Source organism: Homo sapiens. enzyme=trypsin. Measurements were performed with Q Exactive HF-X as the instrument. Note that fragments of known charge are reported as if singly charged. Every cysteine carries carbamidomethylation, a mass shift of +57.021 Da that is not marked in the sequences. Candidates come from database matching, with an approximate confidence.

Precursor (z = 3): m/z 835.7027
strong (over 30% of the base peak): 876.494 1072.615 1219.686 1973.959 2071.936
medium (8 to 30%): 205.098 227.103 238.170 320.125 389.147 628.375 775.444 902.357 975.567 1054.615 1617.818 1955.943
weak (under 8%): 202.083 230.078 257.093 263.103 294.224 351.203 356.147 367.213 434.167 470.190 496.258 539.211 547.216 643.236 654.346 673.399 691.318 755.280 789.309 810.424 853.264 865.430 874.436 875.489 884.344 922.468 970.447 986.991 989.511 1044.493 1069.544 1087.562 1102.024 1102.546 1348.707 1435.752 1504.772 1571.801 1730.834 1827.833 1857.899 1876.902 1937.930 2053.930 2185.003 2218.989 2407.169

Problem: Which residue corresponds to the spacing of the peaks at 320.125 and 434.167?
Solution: The match is asparagine (N): gap 114.042, residue mass 114.043.

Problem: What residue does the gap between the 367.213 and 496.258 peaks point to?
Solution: That is a gap of 129.045, so it matches glutamate (E) (residue mass 129.043).

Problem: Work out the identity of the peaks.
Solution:
202.083 int. DN-CO
205.098 b(2)
227.103 int. PE
230.078 int. DN
238.170 y(2)
263.103 int. FD
320.125 b(3)
356.147 int. PEE
367.213 y(3)
434.167 b(4)
470.190 int. NPEE
496.258 y(4)
628.375 y(5)
643.236 b(6)-NH3
775.444 y(6)
789.309 b(7)
874.436 y(15)-H3PO4++
876.494 y(7)
975.567 y(8)
1072.615 y(9)
1102.024 y(19)-H3PO4++
1219.686 y(10)
1435.752 y(12)
1504.772 y(13)-H3PO4
1827.833 y(15)-H2O
1876.902 y(16)-H3PO4
1973.959 y(17)-H3PO4
2053.930 y(17)-H2O
2071.936 y(17)

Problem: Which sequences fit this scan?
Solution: GFDNPEENS[Phospho]SEFPVTFK[Label:2H(4)]EESK[Label:2H(4)]
Estimated confidence: fairly high, 85%
Other possibilities: GFDNPEENSS[Phospho]EFPVTFK[Label:2H(4)]EESK[Label:2H(4)] - very low, 10%
These differ only in where the modification sits.

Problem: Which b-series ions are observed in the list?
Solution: b2, b3, b4 and b7.